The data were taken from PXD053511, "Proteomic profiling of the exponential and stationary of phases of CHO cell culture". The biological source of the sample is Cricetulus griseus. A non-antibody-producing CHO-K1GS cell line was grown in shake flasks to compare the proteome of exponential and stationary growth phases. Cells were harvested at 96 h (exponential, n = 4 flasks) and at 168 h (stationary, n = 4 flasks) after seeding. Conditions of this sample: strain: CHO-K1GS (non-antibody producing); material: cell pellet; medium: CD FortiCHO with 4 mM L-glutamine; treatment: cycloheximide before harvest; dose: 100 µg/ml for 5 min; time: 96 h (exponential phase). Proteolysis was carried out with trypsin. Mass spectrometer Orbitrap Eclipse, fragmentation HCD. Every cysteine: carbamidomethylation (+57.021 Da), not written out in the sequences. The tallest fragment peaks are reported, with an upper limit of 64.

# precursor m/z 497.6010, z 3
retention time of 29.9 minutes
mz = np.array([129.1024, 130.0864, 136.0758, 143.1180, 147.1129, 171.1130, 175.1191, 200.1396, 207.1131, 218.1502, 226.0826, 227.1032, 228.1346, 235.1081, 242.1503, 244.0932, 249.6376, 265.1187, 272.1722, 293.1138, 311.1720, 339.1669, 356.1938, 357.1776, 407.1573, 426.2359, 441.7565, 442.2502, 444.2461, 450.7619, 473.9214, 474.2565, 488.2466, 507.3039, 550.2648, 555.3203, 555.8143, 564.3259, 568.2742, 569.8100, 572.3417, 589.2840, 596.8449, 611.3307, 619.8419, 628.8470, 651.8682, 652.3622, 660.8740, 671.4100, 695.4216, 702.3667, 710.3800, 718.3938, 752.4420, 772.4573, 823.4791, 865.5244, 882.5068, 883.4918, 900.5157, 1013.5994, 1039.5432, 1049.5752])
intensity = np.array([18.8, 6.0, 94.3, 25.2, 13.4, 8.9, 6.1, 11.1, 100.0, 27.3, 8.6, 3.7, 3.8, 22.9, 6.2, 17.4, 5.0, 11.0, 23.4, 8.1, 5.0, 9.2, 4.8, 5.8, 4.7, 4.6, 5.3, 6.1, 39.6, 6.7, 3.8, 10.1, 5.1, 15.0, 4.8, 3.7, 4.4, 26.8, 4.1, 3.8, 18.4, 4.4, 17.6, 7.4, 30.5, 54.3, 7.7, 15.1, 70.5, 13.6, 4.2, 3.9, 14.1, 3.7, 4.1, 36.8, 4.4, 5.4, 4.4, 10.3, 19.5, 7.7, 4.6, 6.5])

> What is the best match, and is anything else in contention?
AYENLQTVKPEAK [high]

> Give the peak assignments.
207.1131 is a2, 136.0758 is immonium Y, 628.8470 is y11 2+, 444.2461 is y4, 772.4573 is y7, 619.8419 is y11-H2O 2+, 218.1502 is y2, 564.3259 is y10 2+, 235.1081 is b2, 900.5157 is y8, 129.1024 is y1-H2O, 572.3417 is y5, 244.0932 is internal EN, 507.3039 is y9 2+, 710.3800 is y12 2+, 671.4100 is y6, 147.1129 is y1, 200.1396 is y2-H2O, 265.1187 is internal YE-CO, 883.4918 is y8-NH3, 339.1669 is internal ENL-H2O, 226.0826 is internal EN-H2O, 293.1138 is internal YE, 1013.5994 is y9, 450.7619 is y8 2+, 242.1503 is internal LQ, 442.2502 is y8-NH3 2+, 130.0864 is y1-NH3, 357.1776 is internal ENL, 441.7565 is y8-H2O 2+, 356.1938 is internal NLQ, 407.1573 is internal YEN, 426.2359 is y4-H2O, 882.5068 is y8-H2O, 555.8143 is y10-NH3 2+, 228.1346 is internal NL, 473.9214 is y12 3+, 227.1032 is internal PE, 555.3203 is y5-NH3